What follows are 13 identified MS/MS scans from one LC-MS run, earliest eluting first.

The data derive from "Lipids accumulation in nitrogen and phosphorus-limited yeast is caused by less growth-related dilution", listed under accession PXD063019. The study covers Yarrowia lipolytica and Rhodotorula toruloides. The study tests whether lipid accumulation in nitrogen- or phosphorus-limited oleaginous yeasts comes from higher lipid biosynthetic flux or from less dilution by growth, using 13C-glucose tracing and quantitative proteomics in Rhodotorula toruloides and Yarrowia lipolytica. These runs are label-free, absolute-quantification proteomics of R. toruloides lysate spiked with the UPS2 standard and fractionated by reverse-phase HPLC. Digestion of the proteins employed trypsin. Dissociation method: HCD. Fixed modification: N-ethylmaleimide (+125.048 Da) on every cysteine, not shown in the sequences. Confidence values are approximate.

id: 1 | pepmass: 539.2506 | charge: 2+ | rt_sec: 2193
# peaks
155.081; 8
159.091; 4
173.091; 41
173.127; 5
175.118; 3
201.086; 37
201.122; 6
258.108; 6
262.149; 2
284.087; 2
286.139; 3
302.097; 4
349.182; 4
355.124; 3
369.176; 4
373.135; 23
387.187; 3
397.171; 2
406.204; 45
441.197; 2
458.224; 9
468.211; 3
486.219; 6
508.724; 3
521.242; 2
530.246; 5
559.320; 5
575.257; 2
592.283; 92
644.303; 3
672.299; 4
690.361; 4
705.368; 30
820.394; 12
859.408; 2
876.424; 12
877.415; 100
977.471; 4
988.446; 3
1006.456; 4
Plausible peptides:
#1 AEGDIWGSSR (high)
Molecular formula: C45H68N14O17
Neutral mass: 1076.487 Da
Assigned peaks: y8 (877.415); y5 (592.283); y4 (406.204); a2 (173.091); b2 (201.086); y6 (705.368); b4 (373.135); y7 (820.394); a5 (458.224); b5 (486.219); b3 (258.108); precursor-H2O++ (530.246); b6 (672.299); EGD internal (302.097); y3 (349.182); y9 (1006.456); imm(W) (159.091); b4-H2O (355.124); y9-H2O (988.446); a6 (644.303); GDI internal (286.139); b5-H2O (468.211); y1 (175.118); y2 (262.149); y8-H2O (859.408); EGD-H2O internal (284.087); y5-NH3 (575.257)

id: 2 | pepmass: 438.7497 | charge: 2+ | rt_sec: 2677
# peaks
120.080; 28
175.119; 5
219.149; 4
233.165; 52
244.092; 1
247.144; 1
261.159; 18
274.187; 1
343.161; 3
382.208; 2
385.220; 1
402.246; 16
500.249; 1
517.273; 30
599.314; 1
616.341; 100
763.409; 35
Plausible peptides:
#1 LFVDQVR (high)
Molecular formula: C40H65N11O11
Neutral mass: 875.485 Da
Assigned peaks: y5 (616.341); a2 (233.165); y6 (763.409); y4 (517.273); imm(F) (120.080); b2 (261.159); y3 (402.246); y1 (175.119); FV-CO internal (219.149); VDQ internal (343.161); y6++ (382.208); y2 (274.187); y3-NH3 (385.220); y5-NH3 (599.314); FV internal (247.144); DQ internal (244.092); y4-NH3 (500.249)

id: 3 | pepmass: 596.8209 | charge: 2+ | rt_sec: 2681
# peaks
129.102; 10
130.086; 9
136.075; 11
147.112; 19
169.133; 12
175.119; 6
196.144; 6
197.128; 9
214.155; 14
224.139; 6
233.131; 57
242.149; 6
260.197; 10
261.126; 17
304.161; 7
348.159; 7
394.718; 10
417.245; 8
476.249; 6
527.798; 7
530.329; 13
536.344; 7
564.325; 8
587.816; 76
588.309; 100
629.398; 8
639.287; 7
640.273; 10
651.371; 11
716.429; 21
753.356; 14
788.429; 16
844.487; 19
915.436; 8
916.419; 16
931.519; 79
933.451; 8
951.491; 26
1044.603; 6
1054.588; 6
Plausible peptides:
#1 QLYHDLYLK (high)
Molecular formula: C57H85N13O15
Neutral mass: 1191.627 Da
Assigned peaks: precursor-NH3++ (588.309); precursor-H2O++ (587.816); y7 (951.491); y1 (147.112); y6 (788.429); b7-NH3 (916.419); b6-NH3 (753.356); a2 (214.155); imm(Y) (136.075); y5 (651.371); y1-H2O (129.102); b5-NH3 (640.273); y2 (260.197); y6++ (394.718); y1-NH3 (130.086); b7-H2O (915.436); b7 (933.451); b5-H2O (639.287); y4 (536.344); b2-H2O (224.139); y7++ (476.249); b2 (242.149)
Probably co-isolated: M[Oxidation]ISQSVLIER (2+), giving y1 (175.119); b2 (261.126); y2 (304.161); b3 (348.159); y3 (417.245); y4 (530.329); y5 (629.398); y6 (716.429); y7 (844.487); y8 (931.519); y9 (1044.603)

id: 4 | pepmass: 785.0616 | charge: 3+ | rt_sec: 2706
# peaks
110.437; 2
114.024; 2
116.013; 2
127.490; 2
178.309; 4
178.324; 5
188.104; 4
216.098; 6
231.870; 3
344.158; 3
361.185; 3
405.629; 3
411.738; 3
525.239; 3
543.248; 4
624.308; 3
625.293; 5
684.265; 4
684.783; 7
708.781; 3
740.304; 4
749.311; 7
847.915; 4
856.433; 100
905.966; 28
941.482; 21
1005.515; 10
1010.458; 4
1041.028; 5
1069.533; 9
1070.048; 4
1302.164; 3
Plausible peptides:
#1 NTGAQAVPTAPESVALREEQER (fairly high)
Molecular formula: C97H161N31O37
Neutral mass: 2352.163 Da
Assigned peaks: y15++ (856.433); y16++ (905.966); y17++ (941.482); y18++ (1005.515); y20++ (1069.533); b2 (216.098); b7-NH3 (625.293); y19++ (1041.028); b6 (543.248); a2 (188.104); y15-NH3++ (847.915); b6-H2O (525.239); b7-H2O (624.308); b4 (344.158)

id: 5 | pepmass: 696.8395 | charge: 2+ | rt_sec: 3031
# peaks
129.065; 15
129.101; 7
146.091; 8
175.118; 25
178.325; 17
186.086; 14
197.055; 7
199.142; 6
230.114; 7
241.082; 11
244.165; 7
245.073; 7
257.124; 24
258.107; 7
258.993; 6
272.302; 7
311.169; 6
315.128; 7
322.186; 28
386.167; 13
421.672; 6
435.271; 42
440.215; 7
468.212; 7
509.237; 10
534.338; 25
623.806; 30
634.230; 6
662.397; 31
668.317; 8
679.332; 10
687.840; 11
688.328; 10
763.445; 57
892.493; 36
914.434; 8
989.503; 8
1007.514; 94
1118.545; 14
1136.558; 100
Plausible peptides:
#1 AGQEDETQVLFR (high)
Molecular formula: C59H93N17O22
Neutral mass: 1391.664 Da
Assigned peaks: y9 (1136.558); y8 (1007.514); y6 (763.445); y3 (435.271); y7 (892.493); y5 (662.397); y10-H2O++ (623.806); y2 (322.186); y4 (534.338); y1 (175.118); b3 (257.124); b2 (129.065); GQ internal (186.086); y9-H2O (1118.545); b4 (386.167); precursor-H2O++ (687.840); precursor-NH3++ (688.328); y8-H2O (989.503); GQE internal (315.128); QE internal (258.107); TQ internal (230.114)

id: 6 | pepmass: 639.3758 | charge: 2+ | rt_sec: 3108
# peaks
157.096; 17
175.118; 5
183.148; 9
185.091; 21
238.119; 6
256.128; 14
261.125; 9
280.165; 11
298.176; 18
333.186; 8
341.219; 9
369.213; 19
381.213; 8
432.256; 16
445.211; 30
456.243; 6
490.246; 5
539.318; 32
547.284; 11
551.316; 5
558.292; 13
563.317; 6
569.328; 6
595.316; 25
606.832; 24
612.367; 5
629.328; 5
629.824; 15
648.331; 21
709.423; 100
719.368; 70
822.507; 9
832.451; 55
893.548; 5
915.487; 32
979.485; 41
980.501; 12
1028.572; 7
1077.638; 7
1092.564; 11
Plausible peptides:
#1 LSPSALPPAPTVK (high)
Molecular formula: C59H100N14O17
Neutral mass: 1276.737 Da
Assigned peaks: y7 (709.423); y11++ (539.318); PSAL internal (369.213); b3 (298.176); PSA internal (256.128); b3-H2O (280.165); y8 (822.507); y11 (1077.638); PSALPP internal (563.317); b6 (569.328); b5 (456.243); PSA-H2O internal (238.119); b6-H2O (551.316); y9 (893.548); y6 (612.367)
Probably co-isolated: SPIM[Oxidation]IATDVASR (2+), giving y1 (175.118); b2 (185.091); y3 (333.186); y4 (432.256); b4 (445.211); y5 (547.284); b5 (558.292); b6 (629.328); y6 (648.331); y7 (719.368); y8 (832.451); y9 (979.485); y10 (1092.564)

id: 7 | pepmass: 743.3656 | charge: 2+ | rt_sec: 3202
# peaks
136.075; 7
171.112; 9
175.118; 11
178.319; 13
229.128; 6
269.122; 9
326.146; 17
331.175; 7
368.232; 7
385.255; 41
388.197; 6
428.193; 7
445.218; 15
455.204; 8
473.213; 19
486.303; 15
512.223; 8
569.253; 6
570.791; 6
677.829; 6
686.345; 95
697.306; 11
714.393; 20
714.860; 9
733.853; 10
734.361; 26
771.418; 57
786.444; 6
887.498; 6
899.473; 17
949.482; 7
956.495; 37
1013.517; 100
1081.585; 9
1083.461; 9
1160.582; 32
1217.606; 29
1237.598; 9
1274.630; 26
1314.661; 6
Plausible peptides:
#1 GGPGGFGGQGPMTPLR (high)
Molecular formula: C64H100N20O19S
Neutral mass: 1484.717 Da
Assigned peaks: y10 (1013.517); y14++ (686.345); y7 (771.418); y3 (385.255); y9 (956.495); y11 (1160.582); y12 (1217.606); y13 (1274.630); precursor-H2O++ (734.361); y6 (714.393); b6 (473.213); b5 (326.146); y8 (899.473); a6 (445.218); y4 (486.303); y1 (175.118); b9-H2O (697.306); b4 (269.122); b13-H2O (1083.461); y15++ (714.860); b7-H2O (512.223); b6-H2O (455.204); y3-NH3 (368.232); y14-NH3++ (677.829)

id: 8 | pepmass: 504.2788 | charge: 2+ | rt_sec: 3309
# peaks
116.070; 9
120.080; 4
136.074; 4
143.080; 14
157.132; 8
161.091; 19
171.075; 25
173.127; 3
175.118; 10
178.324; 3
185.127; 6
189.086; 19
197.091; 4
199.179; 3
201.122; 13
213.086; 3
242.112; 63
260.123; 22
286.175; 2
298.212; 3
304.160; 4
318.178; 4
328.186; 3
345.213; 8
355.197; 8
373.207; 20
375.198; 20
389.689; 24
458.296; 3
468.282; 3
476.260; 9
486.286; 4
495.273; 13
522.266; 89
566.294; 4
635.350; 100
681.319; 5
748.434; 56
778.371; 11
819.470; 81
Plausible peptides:
#1 STALLFAER (high)
Molecular formula: C45H74N12O14
Neutral mass: 1006.543 Da
Assigned peaks: y5 (635.350); y4 (522.266); y7 (819.470); b3-H2O (242.112); y6 (748.434); b2-H2O (171.075); b3 (260.123); b4 (373.207); y3 (375.198); b2 (189.086); a2 (161.091); precursor-H2O++ (495.273); y1 (175.118); AL-CO internal (157.132); b4-H2O (355.197); a4 (345.213); AL internal (185.127); imm(F) (120.080); y5++ (318.178); b5 (486.286); y2 (304.160); a5 (458.296); b5-H2O (468.282); ALL internal (298.212); TAL internal (286.175)

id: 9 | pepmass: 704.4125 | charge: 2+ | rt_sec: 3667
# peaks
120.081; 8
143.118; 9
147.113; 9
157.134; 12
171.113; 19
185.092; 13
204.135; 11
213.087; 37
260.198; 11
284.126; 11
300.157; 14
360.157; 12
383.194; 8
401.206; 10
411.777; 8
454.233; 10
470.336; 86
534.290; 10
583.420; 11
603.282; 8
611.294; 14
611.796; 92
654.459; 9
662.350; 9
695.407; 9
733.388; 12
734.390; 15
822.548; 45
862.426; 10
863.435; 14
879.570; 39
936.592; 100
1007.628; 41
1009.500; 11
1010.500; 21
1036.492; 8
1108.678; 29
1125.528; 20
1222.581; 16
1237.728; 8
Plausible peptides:
#1 VAETAGGPAAIPIIK (high)
Molecular formula: C64H110N16O19
Neutral mass: 1406.810 Da
Assigned peaks: y10 (936.592); y4 (470.336); y8 (822.548); y11 (1007.628); y9 (879.570); y12 (1108.678); b2 (171.113); b3 (300.157); y2 (260.198); y5 (583.420); b5-H2O (454.233); b4 (401.206); y6 (654.459); y1 (147.113); precursor-H2O++ (695.407); a2 (143.118); y13 (1237.728); y8++ (411.777); b4-H2O (383.194)

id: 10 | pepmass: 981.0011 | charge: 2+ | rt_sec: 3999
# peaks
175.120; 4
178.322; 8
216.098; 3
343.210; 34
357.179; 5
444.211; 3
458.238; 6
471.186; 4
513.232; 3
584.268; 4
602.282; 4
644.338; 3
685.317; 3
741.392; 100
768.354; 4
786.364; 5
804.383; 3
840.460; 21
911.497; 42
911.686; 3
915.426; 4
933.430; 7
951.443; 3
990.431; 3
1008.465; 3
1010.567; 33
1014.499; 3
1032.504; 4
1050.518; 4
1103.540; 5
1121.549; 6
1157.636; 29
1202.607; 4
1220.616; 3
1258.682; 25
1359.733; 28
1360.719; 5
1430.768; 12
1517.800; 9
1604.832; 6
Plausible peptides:
#1 IDQSSATTFVAVPSVDPAR (high)
Molecular formula: C85H137N23O30
Neutral mass: 1959.988 Da
Assigned peaks: y7 (741.392); y9 (911.497); y3 (343.210); y10 (1010.567); y11 (1157.636); y13 (1359.733); y12 (1258.682); y8 (840.460); y14 (1430.768); y15 (1517.800); b9-H2O (933.430); y4 (458.238); b11 (1121.549); y16 (1604.832); b8-H2O (786.364); b11-H2O (1103.540); b3 (357.179); b10-H2O (1032.504); b6-H2O (584.268); b6 (602.282); b12-H2O (1202.607); b10 (1050.518); y1 (175.120); b4 (444.211); b8 (804.383); y6 (644.338); b7-H2O (685.317); b12 (1220.616); b9 (951.443); QS internal (216.098); b5-H2O (513.232)

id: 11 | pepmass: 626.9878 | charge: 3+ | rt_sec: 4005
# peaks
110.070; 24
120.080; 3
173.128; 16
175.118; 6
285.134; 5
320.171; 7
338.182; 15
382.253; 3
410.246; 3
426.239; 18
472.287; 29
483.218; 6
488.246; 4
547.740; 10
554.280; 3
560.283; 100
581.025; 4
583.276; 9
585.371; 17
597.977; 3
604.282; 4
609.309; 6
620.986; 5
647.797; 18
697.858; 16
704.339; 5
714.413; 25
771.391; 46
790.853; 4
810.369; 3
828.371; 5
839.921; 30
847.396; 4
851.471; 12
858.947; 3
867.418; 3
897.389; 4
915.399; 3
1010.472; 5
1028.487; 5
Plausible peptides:
#1 SIHFCTTLHEIPSLR (high)
Molecular formula: C84H131N23O24S
Neutral mass: 1877.942 Da
Assigned peaks: y13+++ (560.283); y12++ (771.391); y13++ (839.921); y4 (472.287); y6 (714.413); imm(H) (110.070); y7++ (426.239); b10++ (647.797); y5 (585.371); a2 (173.128); y11++ (697.858); b3 (338.182); y7 (851.471); b9++ (583.276); b3-H2O (320.171); y1 (175.118); b8-H2O (1010.472); b8 (1028.487); b11++ (704.339); precursor-H2O+++ (620.986); HF internal (285.134); b7-H2O (897.389); y14+++ (597.977); imm(F) (120.080); b7 (915.399)

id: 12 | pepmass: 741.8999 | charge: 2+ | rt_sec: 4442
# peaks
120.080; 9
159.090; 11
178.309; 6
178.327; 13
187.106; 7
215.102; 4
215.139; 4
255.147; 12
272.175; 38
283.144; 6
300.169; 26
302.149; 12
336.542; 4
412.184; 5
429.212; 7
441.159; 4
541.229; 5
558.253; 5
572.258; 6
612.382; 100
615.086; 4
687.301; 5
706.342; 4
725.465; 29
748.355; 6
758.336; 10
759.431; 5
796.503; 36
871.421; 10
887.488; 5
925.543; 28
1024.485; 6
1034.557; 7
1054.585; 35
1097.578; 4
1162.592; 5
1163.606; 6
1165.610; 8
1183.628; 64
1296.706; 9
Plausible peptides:
#1 WLEEEAIPAGLVR (high)
Molecular formula: C68H107N17O20
Neutral mass: 1481.785 Da
Assigned peaks: y6 (612.382); y11 (1183.628); a2 (272.175); y8 (796.503); y10 (1054.585); y7 (725.465); y9 (925.543); b2 (300.169); imm(W) (159.090); b6 (758.336); b7 (871.421); y12 (1296.706); y11-H2O (1165.610); b3 (429.212); b5 (687.301); b4 (558.253)

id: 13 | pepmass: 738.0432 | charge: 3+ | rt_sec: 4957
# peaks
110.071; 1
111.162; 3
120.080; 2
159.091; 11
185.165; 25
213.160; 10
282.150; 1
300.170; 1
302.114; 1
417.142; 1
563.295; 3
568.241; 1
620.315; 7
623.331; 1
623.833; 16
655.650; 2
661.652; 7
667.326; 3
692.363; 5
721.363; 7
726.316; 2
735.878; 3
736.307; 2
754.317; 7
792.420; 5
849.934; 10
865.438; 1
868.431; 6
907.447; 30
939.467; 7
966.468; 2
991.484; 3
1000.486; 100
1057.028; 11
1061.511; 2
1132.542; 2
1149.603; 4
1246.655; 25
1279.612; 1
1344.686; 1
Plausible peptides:
#1 VLWDDLSHPPIAFTGPQYR (high)
Molecular formula: C104H150N26O28
Neutral mass: 2211.108 Da
Assigned peaks: y17++ (1000.486); y16++ (907.447); y11 (1246.655); a2 (185.165); y11++ (623.833); y18++ (1057.028); imm(W) (159.091); y15++ (849.934); b2 (213.160); y8 (939.467); y5 (620.315); y6 (721.363); y7 (868.431); y12++ (692.363); y14++ (792.420); y10 (1149.603); y4 (563.295); y17-H2O++ (991.484); y17+++ (667.326); y13++ (735.878); imm(F) (120.080); b8 (966.468); b12 (1344.686); LW internal (300.170); WD internal (302.114); y4++ (282.150); imm(H) (110.071); WDD internal (417.142)